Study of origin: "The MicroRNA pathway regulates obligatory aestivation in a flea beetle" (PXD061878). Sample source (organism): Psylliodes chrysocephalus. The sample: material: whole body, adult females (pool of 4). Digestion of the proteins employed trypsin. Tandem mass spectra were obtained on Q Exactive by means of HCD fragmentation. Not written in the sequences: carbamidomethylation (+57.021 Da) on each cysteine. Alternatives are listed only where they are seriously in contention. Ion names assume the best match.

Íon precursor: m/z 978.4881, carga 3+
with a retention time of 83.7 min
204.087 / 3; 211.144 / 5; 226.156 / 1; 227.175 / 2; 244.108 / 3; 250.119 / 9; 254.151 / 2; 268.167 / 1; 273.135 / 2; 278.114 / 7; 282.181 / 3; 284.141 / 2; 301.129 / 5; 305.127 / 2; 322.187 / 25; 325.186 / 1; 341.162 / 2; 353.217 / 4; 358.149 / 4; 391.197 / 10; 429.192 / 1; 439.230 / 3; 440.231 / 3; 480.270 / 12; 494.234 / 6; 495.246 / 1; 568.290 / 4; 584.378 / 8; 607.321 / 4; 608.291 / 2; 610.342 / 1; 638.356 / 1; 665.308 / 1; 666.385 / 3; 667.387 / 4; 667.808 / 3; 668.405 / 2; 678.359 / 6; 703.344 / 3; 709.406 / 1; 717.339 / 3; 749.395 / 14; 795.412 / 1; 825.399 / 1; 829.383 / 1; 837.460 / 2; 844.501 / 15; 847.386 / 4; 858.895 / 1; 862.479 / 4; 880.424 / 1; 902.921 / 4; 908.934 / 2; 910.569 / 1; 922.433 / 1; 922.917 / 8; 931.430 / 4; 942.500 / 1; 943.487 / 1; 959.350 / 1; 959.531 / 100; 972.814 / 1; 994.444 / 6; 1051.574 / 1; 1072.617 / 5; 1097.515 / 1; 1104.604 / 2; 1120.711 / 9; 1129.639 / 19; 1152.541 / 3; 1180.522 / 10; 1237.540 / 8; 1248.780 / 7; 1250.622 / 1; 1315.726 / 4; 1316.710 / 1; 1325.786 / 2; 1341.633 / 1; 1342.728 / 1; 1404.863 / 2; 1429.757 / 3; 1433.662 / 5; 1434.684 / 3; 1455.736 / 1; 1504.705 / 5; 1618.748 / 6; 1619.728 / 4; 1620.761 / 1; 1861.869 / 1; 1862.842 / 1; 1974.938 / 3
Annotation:
322.187	y2 +FR
494.234	y4 +GD
607.321	y5 +I
678.359	y6 +A
749.395	y7 +A
862.479	y8 +I
959.531	y9 +P
480.270	y9²⁺
1072.617	y10 +I
1129.639	y11 +G
1315.726	y12 +W
1429.757	y13 +N
278.114	b2 +NY
391.197	b3 +L
847.386	b7
994.444	b8 +F
1180.522	b9 +W
1237.540	b10 +G
667.808	b11²⁺ +P
1433.662	b12 +V
717.339	b12²⁺
1504.705	b13 +A
1618.748	b14 +N
902.921	b15²⁺ +W
1861.869	b16 +G
931.430	b16²⁺
1974.938	b17 +I
942.500	y9-NH3
922.433	b16-H2O²⁺
922.917	b16-NH3²⁺
250.119	a2
972.814	precursor-NH3³⁺
211.144	int. IP
244.108	int. WG
254.151	int. GPV
268.167	int. PVA
273.135	int. NW-CO
282.181	int. PIA
301.129	int. NW
325.186	int. GPVA
341.162	int. WGP
353.217	int. PIAA
358.149	int. NWG
429.192	int. ANWG
440.231	int. WGPV
568.290	int. PVANW
Peptide: NYLMSTHFWGPVANWGIPIAAIGDFR, 99%
Molecular formula: C139H197N35O34S; Calculated mass: 2932.4483 Da; Intensity explained: 75%; Bond coverage: 19 of 25; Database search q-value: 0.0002; Source protein: Mitochondrial pyruvate carrier (PSYICH_LOCUS9197, A0A9P0GEK2); Protein positions: 73-98; Taxon: Psylliodes chrysocephalus; Stretches of unproven order: N1-Y2, M4-H7, G23-D24, F25-R26